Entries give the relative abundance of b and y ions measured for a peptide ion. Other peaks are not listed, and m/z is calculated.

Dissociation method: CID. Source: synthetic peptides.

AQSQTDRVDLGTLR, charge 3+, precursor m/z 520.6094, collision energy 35
175.119 ... 1% "y1"
195.129 ... 1% "y3 2+"
200.103 ... 12% "b2"
280.182 ... 1% "y5 2+"
287.135 ... 2% "b3"
288.203 ... 2% "y2"
337.695 ... 1% "y6 2+"
387.229 ... 1% "y7 2+"
389.251 ... 2% "y3"
394.188 ... 2% "b7 2+"
415.194 ... 1% "b4"
443.723 ... 5% "b8 2+"
446.272 ... 13% "y4"
465.280 ... 4% "y8 2+"
501.236 ... 6% "b9 2+"
522.793 ... 1% "y9 2+"
557.778 ... 6% "b10 2+"
559.356 ... 9% "y5"
573.317 ... 7% "y10 2+"
586.289 ... 2% "b11 2+"
631.268 ... 1% "b6"
636.813 ... 2% "b12 2+"
637.347 ... 20% "y11 2+"
674.383 ... 17% "y6"
680.863 ... 100% "y12 2+"
693.355 ... 1% "b13 2+"
744.892 ... 1% "y13 2+"
773.452 ... 1% "y7"
787.369 ... 1% "b7"
886.438 ... 1% "b8"
929.553 ... 1% "y8"
1001.465 ... 1% "b9"
1044.580 ... 1% "y9"
1114.549 ... 1% "b10"
1272.618 ... 1% "b12"

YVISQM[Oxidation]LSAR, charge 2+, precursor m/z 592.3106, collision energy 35
175.119 ... 15% "y1"
246.156 ... 8% "y2"
263.139 ... 42% "b2"
297.157 ... 1% "y5 2+"
333.188 ... 13% "y3"
361.187 ... 4% "y6 2+"
376.223 ... 9% "b3"
404.703 ... 4% "y7 2+"
446.272 ... 10% "y4"
461.245 ... 100% "y8 2+"
463.255 ... 9% "b4"
510.779 ... 7% "y9 2+"
721.366 ... 30% "y6"
738.349 ... 4% "b6"
808.398 ... 64% "y7"
851.433 ... 7% "b7"
921.482 ... 60% "y8"
938.465 ... 6% "b8"
1009.502 ... 5% "b9"
1020.551 ... 1% "y9"

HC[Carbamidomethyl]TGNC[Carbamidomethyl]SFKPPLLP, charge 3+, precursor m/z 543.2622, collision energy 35
200.076 ... 1% "b3 2+"
228.587 ... 1% "b4 2+"
229.155 ... 5% "y2"
285.608 ... 1% "b5 2+"
298.097 ... 1% "b2"
332.723 ... 1% "y6 2+"
342.239 ... 1% "y3"
365.623 ... 3% "b6 2+"
399.145 ... 1% "b3"
406.257 ... 1% "y7 2+"
409.139 ... 1% "b7 2+"
439.292 ... 1% "y4"
449.773 ... 1% "y8 2+"
456.166 ... 1% "b4"
482.674 ... 1% "b8 2+"
529.789 ... 1% "y9 2+"
536.344 ... 2% "y5"
570.209 ... 2% "b5"
586.810 ... 1% "y10 2+"
595.247 ... 1% "b10 2+"
643.774 ... 1% "b11 2+"
664.439 ... 2% "y6"
665.845 ... 1% "y12 2+"
700.316 ... 100% "b12 2+"
730.240 ... 2% "b6"
811.508 ... 3% "y7"
817.272 ... 2% "b7"
898.540 ... 1% "y8"
964.340 ... 15% "b8"
1058.570 ... 1% "y9"
1092.435 ... 1% "b9"

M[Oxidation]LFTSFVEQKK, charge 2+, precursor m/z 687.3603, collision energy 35
261.127 ... 28% "b2"
275.208 ... 5% "y2"
316.192 ... 5% "y5 2+"
403.266 ... 14% "y3"
408.195 ... 48% "b3"
433.243 ... 3% "y7 2+"
483.766 ... 6% "y8 2+"
509.243 ... 9% "b4"
532.309 ... 27% "y4"
557.301 ... 50% "y9 2+"
596.275 ... 4% "b5"
613.843 ... 5% "y10 2+"
614.308 ... 7% "b10 2+"
631.377 ... 28% "y5"
743.343 ... 4% "b6"
778.446 ... 37% "y6"
842.412 ... 8% "b7"
865.478 ... 57% "y7"
966.525 ... 100% "y8"
971.454 ... 6% "b8"
1099.513 ... 6% "b9"
1113.594 ... 79% "y9"
1226.678 ... 4% "y10"
1227.608 ... 9% "b10"

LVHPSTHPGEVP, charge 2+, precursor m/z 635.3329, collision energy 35
213.160 ... 1% "b2"
215.139 ... 1% "y2"
344.182 ... 1% "y3"
350.219 ... 13% "b3"
386.709 ... 1% "b7 2+"
401.203 ... 1% "y4"
412.201 ... 1% "y8 2+"
435.235 ... 1% "b8 2+"
447.271 ... 1% "b4"
460.727 ... 1% "y9 2+"
463.746 ... 1% "b9 2+"
498.256 ... 8% "y5"
528.267 ... 17% "b10 2+"
529.257 ... 24% "y10 2+"
534.303 ... 1% "b5"
577.801 ... 100% "b11 2+"
736.362 ... 1% "y7"
772.410 ... 13% "b7"
823.394 ... 1% "y8"
869.463 ... 1% "b8"
920.447 ... 24% "y9"
926.484 ... 1% "b9"
1055.527 ... 3% "b10"
1057.506 ... 1% "y10"
1154.595 ... 3% "b11"
1156.575 ... 1% "y11"

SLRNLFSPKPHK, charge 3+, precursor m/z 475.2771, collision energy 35
147.113 ... 4% "y1"
179.116 ... 1% "b3 2+"
191.116 ... 1% "y3 2+"
201.123 ... 1% "b2"
236.137 ... 1% "b4 2+"
255.163 ... 1% "y4 2+"
284.172 ... 1% "y2"
292.679 ... 2% "b5 2+"
303.690 ... 4% "y5 2+"
347.206 ... 3% "y6 2+"
357.224 ... 3% "b3"
366.214 ... 1% "b6 2+"
381.224 ... 4% "y3"
409.730 ... 7% "b7 2+"
420.740 ... 2% "y7 2+"
458.256 ... 3% "b8 2+"
471.267 ... 2% "b4"
509.319 ... 1% "y4"
522.303 ... 1% "b9 2+"
570.830 ... 1% "b10 2+"
584.352 ... 8% "b5"
606.372 ... 14% "y5"
612.354 ... 1% "y10 2+"
639.359 ... 100% "b11 2+"
693.404 ... 6% "y6"
731.420 ... 8% "b6"
818.452 ... 9% "b7"
840.473 ... 1% "y7"
915.505 ... 1% "b8"
1043.600 ... 1% "b9"